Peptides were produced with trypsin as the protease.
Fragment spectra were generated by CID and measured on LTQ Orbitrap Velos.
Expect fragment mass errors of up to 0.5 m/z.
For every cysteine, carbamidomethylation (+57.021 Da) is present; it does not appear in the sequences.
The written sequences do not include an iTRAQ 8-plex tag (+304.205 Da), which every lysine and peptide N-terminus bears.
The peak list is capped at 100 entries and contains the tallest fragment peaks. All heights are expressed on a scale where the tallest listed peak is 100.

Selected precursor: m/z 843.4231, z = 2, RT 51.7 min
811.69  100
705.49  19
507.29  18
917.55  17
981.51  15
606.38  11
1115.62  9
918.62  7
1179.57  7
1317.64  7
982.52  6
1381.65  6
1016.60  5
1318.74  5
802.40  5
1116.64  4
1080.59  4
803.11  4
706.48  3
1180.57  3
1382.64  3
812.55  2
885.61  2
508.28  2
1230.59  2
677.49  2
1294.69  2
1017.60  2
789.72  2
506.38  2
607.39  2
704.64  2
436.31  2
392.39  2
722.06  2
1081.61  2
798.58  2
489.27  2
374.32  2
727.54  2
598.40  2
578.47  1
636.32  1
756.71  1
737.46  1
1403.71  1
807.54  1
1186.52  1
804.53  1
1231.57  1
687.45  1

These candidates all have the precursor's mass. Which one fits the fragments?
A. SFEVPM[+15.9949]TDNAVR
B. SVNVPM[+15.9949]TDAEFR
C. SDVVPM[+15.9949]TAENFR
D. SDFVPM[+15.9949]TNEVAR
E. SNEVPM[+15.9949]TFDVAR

Result: C, SDVVPM[+15.9949]TAENFR. Looking at matched b and y ions, we get 2 for A, 7 for B, 12 for C, 4 for D and 5 for E.

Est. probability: 0.99
Assigned peaks: y3 436.31 | b2 507.29 | b2 13C 508.28 | b3 606.38 | b3 13C 607.39 | y5 636.32 | a4 677.49 | b4 705.49 | b4 13C 706.48 | b5 802.40 | y8 981.51 | y8 13C 982.52 | y9 1080.59 | y9 13C 1081.61 | y10 1179.57 | y10 13C 1180.57